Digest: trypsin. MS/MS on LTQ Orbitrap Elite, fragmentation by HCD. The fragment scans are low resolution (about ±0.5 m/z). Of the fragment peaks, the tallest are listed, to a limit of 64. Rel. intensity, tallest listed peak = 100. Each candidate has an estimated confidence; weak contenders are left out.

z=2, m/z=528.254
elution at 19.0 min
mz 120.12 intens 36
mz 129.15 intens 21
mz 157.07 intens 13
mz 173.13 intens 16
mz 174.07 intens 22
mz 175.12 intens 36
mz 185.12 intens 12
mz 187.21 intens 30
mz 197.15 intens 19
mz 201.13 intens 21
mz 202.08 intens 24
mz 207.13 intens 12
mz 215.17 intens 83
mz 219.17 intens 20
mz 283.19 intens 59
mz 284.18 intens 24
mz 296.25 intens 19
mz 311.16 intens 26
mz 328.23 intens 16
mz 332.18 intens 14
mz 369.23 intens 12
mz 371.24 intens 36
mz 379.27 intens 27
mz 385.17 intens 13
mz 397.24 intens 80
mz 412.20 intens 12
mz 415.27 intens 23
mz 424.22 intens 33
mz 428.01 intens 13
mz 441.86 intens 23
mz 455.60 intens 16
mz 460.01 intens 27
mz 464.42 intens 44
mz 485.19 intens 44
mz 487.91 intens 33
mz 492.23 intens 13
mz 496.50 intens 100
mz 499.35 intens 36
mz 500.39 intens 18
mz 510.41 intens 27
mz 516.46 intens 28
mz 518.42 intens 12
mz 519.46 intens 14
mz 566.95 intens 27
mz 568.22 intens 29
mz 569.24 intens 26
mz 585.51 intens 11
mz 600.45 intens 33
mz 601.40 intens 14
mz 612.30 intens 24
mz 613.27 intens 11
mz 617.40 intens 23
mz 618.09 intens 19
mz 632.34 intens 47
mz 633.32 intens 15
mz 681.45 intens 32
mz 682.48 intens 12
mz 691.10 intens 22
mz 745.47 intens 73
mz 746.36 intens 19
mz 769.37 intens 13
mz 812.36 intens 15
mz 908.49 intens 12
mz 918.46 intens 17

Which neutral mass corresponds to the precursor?
Taking the proton mass 1.00728 off the m/z and then multiplying by 2 gives 1054.493 Da.

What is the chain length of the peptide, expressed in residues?
It has 8 residues.

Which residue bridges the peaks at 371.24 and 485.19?
Delta = 113.95; match: asparagine (N) (residue mass 114.04).

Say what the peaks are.
a(1) 120.12
y(1) 175.12
a(2) 283.19
b(2) 311.16
y(3) 371.24
b(3) 424.22
y(4) 485.19
prec-H2O++ 519.46
y(5) 632.34
y(5) isotope 633.32
y(6) 745.47
y(6) isotope 746.36
y(7) 908.49

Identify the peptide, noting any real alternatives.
{"M[Oxidation]YLM[Oxidation]NPVR": "99%"}

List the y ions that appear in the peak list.
y1, y3, y4, y5, y6 and y7.